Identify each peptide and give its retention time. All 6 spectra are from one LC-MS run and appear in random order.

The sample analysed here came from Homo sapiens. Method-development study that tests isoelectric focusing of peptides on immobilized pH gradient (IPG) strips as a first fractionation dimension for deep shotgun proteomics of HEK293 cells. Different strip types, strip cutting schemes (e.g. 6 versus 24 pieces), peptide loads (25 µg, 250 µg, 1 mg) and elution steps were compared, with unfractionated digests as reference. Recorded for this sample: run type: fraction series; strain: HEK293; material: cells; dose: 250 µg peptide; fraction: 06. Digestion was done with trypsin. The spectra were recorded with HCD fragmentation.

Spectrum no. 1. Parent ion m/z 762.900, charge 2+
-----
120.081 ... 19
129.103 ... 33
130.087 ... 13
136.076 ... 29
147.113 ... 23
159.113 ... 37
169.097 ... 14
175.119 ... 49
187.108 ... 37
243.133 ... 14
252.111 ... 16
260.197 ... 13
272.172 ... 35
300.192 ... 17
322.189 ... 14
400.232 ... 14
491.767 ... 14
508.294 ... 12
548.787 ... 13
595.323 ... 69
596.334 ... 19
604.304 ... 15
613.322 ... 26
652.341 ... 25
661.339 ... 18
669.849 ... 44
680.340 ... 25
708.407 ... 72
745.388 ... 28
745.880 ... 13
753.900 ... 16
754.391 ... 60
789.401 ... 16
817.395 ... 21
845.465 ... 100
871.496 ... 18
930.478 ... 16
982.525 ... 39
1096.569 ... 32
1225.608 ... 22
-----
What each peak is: 175.119 (y1) | 322.189 (y2) | 508.294 (y4) | 595.323 (y5) | 708.407 (y6) | 845.465 (y7) | 982.525 (y8) | 491.767 (y8^2) | 1096.569 (y9) | 548.787 (y9^2) | 1225.608 (y10) | 669.849 (y11^2) | 187.108 (b2) | 300.192 (b3) | 680.340 (b6) | 817.395 (b7) | 930.478 (b8) | 604.304 (y10-18^2) | 661.339 (y11-17^2) | 169.097 (b2-18) | 159.113 (a2) | 652.341 (a6) | 789.401 (a7) | 753.900 (p-18^2) | 754.391 (p-17^2) | 243.133 (int(LE)) | 252.111 (int(NH)) | 120.081 (immonium F)
ID: SVLENHHISSVFR
Confidence: firm
Recorded at 63.1 min

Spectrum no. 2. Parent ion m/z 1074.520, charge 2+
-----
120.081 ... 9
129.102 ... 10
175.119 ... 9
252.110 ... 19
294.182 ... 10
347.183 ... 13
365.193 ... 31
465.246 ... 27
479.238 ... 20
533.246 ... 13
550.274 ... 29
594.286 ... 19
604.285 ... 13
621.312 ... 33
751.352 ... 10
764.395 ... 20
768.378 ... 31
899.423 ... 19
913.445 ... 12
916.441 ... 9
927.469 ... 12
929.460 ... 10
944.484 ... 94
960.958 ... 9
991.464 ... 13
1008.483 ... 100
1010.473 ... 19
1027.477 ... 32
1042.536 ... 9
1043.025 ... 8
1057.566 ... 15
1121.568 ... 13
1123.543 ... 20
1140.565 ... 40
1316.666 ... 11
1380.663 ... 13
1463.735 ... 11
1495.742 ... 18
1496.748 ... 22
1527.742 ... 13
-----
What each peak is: 294.182 (y2) | 465.246 (y4) | 594.286 (y5) | 764.395 (y7) | 1008.483 (y9) | 1121.568 (y10) | 1380.663 (y12) | 1527.742 (y13) | 960.958 (y17^2) | 365.193 (b3) | 479.238 (b4) | 550.274 (b5) | 621.312 (b6) | 768.378 (b7) | 899.423 (b8) | 1027.477 (b9) | 1140.565 (b10) | 129.102 (y1-18) | 944.484 (y9-64) | 991.464 (y9-17) | 1057.566 (y10-64) | 1316.666 (y12-64) | 1463.735 (y13-64) | 347.183 (b3-18) | 533.246 (b5-17) | 604.285 (b6-17) | 751.352 (b7-17) | 1123.543 (b10-17) | 252.110 (int(NH)) | 120.081 (immonium F)
ID: LNHNAAFMQIPM[Oxidation]GLEGNFK
Confidence: firm
Recorded at 119.4 min

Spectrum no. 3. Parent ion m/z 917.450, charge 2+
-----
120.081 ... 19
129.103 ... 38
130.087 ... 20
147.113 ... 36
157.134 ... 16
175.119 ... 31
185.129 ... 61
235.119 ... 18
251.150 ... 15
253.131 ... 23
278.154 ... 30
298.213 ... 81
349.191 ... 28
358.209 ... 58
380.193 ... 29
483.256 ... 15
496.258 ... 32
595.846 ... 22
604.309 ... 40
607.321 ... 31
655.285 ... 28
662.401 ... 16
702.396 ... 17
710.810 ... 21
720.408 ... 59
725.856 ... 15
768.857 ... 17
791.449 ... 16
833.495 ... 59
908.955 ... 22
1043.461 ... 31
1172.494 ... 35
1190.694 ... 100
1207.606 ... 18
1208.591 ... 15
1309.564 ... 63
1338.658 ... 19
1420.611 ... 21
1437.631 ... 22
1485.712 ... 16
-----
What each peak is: 147.113 (y1) | 278.154 (y2) | 349.191 (y3) | 496.258 (y4) | 1043.461 (y9) | 1172.494 (y10) | 1309.564 (y11) | 655.285 (y11^2) | 1437.631 (y12) | 768.857 (y13^2) | 185.129 (b2) | 298.213 (b3) | 662.401 (b6) | 791.449 (b7) | 483.256 (b9^2) | 1207.606 (b11) | 604.309 (b11^2) | 1338.658 (b12) | 1485.712 (b13) | 129.103 (y1-18) | 130.087 (y1-17) | 1420.611 (y12-17) | 710.810 (y12-17^2) | 157.134 (a2) | 908.955 (p-17^2) | 120.081 (immonium F)
ID: ALLVQHESSNQMFAMK
Confidence: firm
Recorded at 83.6 min

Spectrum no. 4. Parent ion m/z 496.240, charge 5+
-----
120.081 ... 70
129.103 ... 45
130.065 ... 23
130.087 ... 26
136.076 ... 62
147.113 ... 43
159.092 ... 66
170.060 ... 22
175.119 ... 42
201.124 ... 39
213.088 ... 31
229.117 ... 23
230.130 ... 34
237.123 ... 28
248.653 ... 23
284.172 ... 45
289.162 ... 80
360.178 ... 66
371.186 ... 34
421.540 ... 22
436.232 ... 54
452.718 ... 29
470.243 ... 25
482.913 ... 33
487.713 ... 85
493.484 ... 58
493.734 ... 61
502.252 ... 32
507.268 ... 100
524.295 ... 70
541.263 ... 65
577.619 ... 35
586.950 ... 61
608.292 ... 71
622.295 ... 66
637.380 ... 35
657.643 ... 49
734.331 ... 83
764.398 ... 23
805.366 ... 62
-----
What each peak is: 175.119 (y1) | 289.162 (y3) | 436.232 (y4) | 507.268 (y5) | 622.295 (y6) | 360.178 (y7^2) | 421.540 (y11^3) | 371.186 (b6^2) | 452.718 (b7^2) | 502.252 (b8^2) | 608.292 (b10^2) | 541.263 (b13^3) | 586.950 (b14^3) | 657.643 (b16^3) | 493.734 (b8-17^2) | 213.088 (int(PD)) | 120.081 (immonium F) | 136.076 (immonium Y)
ID: RPTDRDYVPDSYRHPDAFGGR
Confidence: firm
Recorded at 56.4 min

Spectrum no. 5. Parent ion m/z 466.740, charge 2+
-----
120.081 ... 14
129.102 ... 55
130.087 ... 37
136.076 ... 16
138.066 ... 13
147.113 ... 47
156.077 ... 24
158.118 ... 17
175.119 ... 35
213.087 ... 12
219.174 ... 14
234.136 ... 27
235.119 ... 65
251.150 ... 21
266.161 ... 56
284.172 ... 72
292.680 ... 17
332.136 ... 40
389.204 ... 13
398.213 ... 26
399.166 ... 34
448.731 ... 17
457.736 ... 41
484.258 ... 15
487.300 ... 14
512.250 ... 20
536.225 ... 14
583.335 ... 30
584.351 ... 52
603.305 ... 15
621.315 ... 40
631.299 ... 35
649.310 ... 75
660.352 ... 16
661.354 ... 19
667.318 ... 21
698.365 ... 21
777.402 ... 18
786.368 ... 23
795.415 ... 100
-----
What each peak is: 147.113 (y1) | 284.172 (y2) | 583.335 (y4) | 698.365 (y5) | 795.415 (y6) | 398.213 (y6^2) | 235.119 (b2) | 536.225 (b4) | 649.310 (b5) | 786.368 (b6) | 129.102 (y1-18) | 130.087 (y1-17) | 266.161 (y2-18) | 777.402 (y6-18) | 389.204 (y6-18^2) | 332.136 (b3-18) | 631.299 (b5-18) | 621.315 (a5) | 457.736 (p-18^2) | 213.087 (int(PD)) | 251.150 (int(LH)) | 399.166 (int(PDW)) | 512.250 (int(PDWL))
ID: HPDWLHK
Confidence: firm
Recorded at 32.0 min

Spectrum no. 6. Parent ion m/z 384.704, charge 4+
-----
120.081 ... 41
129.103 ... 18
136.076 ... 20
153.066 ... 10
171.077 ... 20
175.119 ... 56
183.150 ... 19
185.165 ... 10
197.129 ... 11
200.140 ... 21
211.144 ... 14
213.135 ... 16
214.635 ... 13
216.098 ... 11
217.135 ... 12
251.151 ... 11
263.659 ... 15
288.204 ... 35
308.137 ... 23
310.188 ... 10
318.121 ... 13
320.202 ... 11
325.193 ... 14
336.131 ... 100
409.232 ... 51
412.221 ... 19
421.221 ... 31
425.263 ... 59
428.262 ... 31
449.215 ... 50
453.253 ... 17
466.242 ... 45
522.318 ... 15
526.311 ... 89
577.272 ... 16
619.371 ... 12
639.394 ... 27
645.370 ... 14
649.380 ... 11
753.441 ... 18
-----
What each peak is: 175.119 (y1) | 288.204 (y2) | 425.263 (y3) | 213.135 (y3^2) | 526.311 (y4) | 263.659 (y4^2) | 639.394 (y5) | 320.202 (y5^2) | 753.441 (y6) | 336.131 (b3-18) | 577.272 (b5-18) | 216.098 (int(QS)) | 251.151 (int(HL)) | 466.242 (int(SHLQ))
ID: ESHLQSTNLTHLR
Confidence: firm
Recorded at 44.0 min